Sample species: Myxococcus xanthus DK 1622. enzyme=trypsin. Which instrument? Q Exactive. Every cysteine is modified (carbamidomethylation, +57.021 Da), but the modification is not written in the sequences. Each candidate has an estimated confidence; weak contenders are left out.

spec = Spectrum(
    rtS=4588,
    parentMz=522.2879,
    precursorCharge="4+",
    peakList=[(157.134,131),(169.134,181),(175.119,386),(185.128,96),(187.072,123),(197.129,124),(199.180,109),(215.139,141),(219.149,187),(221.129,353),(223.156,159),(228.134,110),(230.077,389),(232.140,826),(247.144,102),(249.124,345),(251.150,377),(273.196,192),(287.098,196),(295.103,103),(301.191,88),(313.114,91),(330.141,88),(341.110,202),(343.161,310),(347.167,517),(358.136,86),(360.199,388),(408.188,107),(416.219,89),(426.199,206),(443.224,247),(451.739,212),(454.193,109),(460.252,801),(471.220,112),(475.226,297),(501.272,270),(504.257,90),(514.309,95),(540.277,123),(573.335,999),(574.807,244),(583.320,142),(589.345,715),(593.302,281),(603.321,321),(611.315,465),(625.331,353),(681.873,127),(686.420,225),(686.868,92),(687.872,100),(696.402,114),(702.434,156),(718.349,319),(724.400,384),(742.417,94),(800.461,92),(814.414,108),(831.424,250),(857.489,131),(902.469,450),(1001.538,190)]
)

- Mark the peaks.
  175.12 y1+ +R, 360.20 y3+ +GQ, 475.23 y4+ +D, 603.32 y5+ +K, 718.35 y6+ +D, 416.22 y7++ +I, 902.47 y8+ +A, 451.74 y8++, 1001.54 y9+ +V, 501.27 y9++, 574.81 y10++ +F, 625.33 y11++ +T, 681.87 y12++ +L, 251.15 b2+ +HL, 540.28 b5+ +TTS, 611.32 b6+ +A, 724.40 b7+ +L, 742.42 b14++, 443.22 y8-NH3++, 593.30 b6-H2O+, 223.16 a2+, 583.32 a6+, 696.40 a7+

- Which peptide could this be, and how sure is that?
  {"HLTTSALLTFVAIDKDGQR": "99%"}

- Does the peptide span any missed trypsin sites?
  1, on the C-terminal side of K15.

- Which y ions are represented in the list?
  y1, y3, y4, y5, y6, y7, y8, y9, y10, y11 and y12.

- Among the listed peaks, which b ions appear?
  b2, b5, b6, b7 and b14.

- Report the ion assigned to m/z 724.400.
  The signal at m/z 724.400 corresponds to b7+, namely the first 7 residues (HLTTSAL), charge 1+.